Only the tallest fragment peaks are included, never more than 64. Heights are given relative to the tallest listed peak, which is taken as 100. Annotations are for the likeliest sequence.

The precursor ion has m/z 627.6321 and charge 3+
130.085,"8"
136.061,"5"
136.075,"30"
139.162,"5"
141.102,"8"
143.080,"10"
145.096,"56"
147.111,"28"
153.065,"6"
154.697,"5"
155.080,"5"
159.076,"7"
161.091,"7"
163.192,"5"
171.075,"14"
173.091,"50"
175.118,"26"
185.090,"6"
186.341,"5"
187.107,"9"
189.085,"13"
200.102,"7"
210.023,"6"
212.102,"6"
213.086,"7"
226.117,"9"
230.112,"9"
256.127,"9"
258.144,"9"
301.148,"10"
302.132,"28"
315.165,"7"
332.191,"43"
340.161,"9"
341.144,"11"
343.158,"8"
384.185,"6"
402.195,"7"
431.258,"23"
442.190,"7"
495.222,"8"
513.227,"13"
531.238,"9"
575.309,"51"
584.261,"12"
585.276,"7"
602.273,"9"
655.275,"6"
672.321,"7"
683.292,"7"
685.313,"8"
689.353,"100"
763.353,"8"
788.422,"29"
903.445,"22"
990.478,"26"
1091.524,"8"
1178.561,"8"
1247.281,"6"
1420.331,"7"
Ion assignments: 130.085 is y1-NH3, 143.080 is int AA, 145.096 is a2, 147.111 is y1, 155.080 is b2-H2O, 159.076 is int TG, 161.091 is int TS-CO, 171.075 is int TS-H2O, 173.091 is b2, 187.107 is int SV, 189.085 is int TS, 200.102 is int GAA, 212.102 is int TGA-H2O, 230.112 is int TGA, 258.144 is y2-NH3, 301.148 is int TGAA, 302.132 is b3, 315.165 is y3-NH3, 332.191 is y3, 431.258 is y4, 442.190 is b5-H2O, 513.227 is b6-H2O, 531.238 is b6, 575.309 is y6, 584.261 is b7-H2O, 602.273 is b7, 672.321 is y7-NH3, 685.313 is b8-H2O, 689.353 is y7, 788.422 is y8, 903.445 is y9, 990.478 is y10, 1091.524 is y11, 1178.561 is y12
Best candidate: TAETGAATSTSDVNGSVGQK [almost certain]
Calculated mass: 1879.8759 Da | Precursor mass error: -0.8 ppm | Explained intensity: 75% | Protein match: NADH:ubiquinone reductase (non-electrogenic) (PTTT1_LOCUS53510, A0A8J9TFD5) | Position in protein: 154-173 | Precursor neutral mass: 1879.874 Da | Order not fixed by the main ion series: T1-A2, T4-A6, G15-S16, G18-Q19

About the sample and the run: The sample originates from Phaeodactylum tricornutum. Sample conditions: material: cells. The digestion used trypsin. These spectra were measured on Q Exactive Plus.